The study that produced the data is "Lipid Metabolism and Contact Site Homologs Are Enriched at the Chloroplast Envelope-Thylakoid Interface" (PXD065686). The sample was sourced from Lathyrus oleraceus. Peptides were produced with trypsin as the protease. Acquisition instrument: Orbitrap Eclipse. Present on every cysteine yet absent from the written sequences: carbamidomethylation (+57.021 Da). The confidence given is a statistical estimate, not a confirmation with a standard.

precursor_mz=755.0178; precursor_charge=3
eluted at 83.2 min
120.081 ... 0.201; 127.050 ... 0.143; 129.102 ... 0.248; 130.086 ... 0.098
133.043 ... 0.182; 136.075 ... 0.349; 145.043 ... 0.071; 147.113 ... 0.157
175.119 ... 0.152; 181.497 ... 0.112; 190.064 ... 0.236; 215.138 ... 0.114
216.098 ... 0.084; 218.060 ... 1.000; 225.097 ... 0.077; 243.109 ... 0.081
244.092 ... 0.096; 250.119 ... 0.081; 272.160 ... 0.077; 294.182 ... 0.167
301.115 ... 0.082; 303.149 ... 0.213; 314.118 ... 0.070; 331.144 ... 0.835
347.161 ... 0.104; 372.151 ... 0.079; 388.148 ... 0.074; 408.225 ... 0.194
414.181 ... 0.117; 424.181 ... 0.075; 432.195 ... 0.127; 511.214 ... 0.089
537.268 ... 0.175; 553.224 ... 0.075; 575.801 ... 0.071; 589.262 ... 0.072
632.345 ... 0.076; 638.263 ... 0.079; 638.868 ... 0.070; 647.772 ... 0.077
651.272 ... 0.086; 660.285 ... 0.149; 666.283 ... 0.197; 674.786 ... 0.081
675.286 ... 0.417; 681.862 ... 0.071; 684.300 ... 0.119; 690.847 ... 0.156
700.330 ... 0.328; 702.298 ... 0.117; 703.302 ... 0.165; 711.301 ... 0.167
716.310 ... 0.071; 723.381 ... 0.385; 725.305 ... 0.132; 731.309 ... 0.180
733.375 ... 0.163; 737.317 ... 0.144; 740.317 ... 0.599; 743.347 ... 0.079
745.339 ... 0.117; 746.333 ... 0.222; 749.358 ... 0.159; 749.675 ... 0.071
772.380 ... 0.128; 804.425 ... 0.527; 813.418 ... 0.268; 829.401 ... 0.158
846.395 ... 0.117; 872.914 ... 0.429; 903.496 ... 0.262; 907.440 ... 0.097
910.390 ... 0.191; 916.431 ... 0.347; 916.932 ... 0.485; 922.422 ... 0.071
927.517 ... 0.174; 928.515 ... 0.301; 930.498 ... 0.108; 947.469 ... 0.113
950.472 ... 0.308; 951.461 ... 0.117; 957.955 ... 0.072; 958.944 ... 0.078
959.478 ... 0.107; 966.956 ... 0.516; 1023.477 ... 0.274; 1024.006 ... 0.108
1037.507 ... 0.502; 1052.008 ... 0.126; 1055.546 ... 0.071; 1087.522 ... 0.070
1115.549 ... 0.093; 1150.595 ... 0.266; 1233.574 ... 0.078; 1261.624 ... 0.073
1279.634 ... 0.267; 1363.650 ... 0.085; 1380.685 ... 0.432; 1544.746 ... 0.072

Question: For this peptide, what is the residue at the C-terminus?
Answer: Lysine (K).

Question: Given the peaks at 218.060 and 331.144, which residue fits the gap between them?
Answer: Gap of 113.084 observed, consistent with residue mass 113.084 for leucine or isoleucine (L/I).

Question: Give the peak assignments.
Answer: 147.11 -> y1 +K, 294.18 -> y2 +F, 408.23 -> y3 +N, 537.27 -> y4 +E, 700.33 -> y5 +Y, 813.42 -> y6 +L, 950.47 -> y7 +H, 1037.51 -> y8 +S, 1150.60 -> y9 +L, 575.80 -> y9++, 1279.63 -> y10 +E, 1380.69 -> y11 +T, 690.85 -> y11++, 772.38 -> y12++ +Y, 829.40 -> y13++ +N, 872.91 -> y14++ +S, 916.43 -> y15++ +S, 966.96 -> y16++ +T, 1052.01 -> y18++ +GL, 218.06 -> b2 +CG, 331.14 -> b3 +L, 432.20 -> b4 +T, 129.10 -> y1-H2O, 130.09 -> y1-NH3, 1261.62 -> y10-H2O, 1363.65 -> y11-NH3, 957.96 -> y16-H2O++, 414.18 -> b4-H2O, 702.30 -> b7-H2O, 133.04 -> a1, 190.06 -> a2, 303.15 -> a3, 215.14 -> int LT, 216.10 -> int EN-CO, 225.10 -> int SH, 244.09 -> int EN, 272.16 -> int GLT, 120.08 -> F immonium, 136.08 -> Y immonium, 916.93 -> y15++ 13C

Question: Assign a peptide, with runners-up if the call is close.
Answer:
  CGLTSSNYTELSHLYENFK - 99%

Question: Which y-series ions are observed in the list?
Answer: y1, y2, y3, y4, y5, y6, y7, y8, y9, y10, y11, y12, y13, y14, y15, y16 and y18.

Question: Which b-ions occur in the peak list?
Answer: b2, b3 and b4.

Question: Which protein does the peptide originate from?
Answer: Phospholipid hydroperoxide glutathione peroxidase, chloroplastic (O24296, Pisum sativum), residues 111 to 129.

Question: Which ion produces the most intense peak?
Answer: m/z 218.060 corresponds to b2, i.e. the first 2 residues (CG), charge 1+.